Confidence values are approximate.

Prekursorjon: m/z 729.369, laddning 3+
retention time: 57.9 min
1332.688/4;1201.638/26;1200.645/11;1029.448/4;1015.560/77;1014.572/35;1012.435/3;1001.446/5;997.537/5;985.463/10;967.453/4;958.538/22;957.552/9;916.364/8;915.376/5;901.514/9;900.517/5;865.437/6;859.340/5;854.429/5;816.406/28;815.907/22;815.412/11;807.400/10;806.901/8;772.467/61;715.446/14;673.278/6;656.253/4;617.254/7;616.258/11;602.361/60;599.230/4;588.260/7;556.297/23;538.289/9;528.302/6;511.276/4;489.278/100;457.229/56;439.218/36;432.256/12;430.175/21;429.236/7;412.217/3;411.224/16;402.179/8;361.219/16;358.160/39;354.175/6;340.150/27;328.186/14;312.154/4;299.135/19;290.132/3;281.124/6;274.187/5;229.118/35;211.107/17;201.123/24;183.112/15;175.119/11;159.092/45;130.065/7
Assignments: {"159.092": "imm(W)", "175.119": "y(1)", "201.123": "a(2)", "211.107": "b(2)-H2O", "229.118": "b(2)", "274.187": "y(2)", "281.124": "internal PSN-H2O", "299.135": "internal PSN", "328.186": "internal VEV", "340.150": "b(3)-H2O", "358.160": "b(3)", "361.219": "y(3)", "429.236": "a(4)", "430.175": "internal PSNM", "432.256": "y(4)", "439.218": "b(4)-H2O", "457.229": "b(4)", "489.278": "y(5)", "528.302": "a(5)", "538.289": "b(5)-H2O", "556.297": "b(5)", "602.361": "y(6)", "616.258": "internal PSNMW", "673.278": "internal PSNMWG", "715.446": "y(7)", "772.467": "y(8)", "806.901": "y(16)-H2O²⁺", "807.400": "y(16)-H2O²⁺ isotope", "815.907": "y(16)²⁺", "816.406": "y(16)²⁺ isotope", "854.429": "b(8)", "865.437": "y(17)²⁺", "901.514": "y(9)", "958.538": "y(10)", "967.453": "b(9)-H2O", "985.463": "b(9)", "997.537": "y(11)-H2O", "1015.560": "y(11)", "1201.638": "y(12)"}
Putative peptide: EVEVVPSNMWGGQ[Deamidated]GLLGASVR
Confidence: 99%
Modified residues: deamidation on Q13
Chemical formula: C95H152N26O31S
Monoisotopic mass: 2185.0838 Da
Protein's organism: Homo sapiens
Precursor neutral mass: 2185.085 Da
Order taken from the database: E1-V2, P6-N8

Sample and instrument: Origin (species): Homo sapiens. Enzymatic digestion was performed using trypsin. The peptide ions were fragmented by HCD.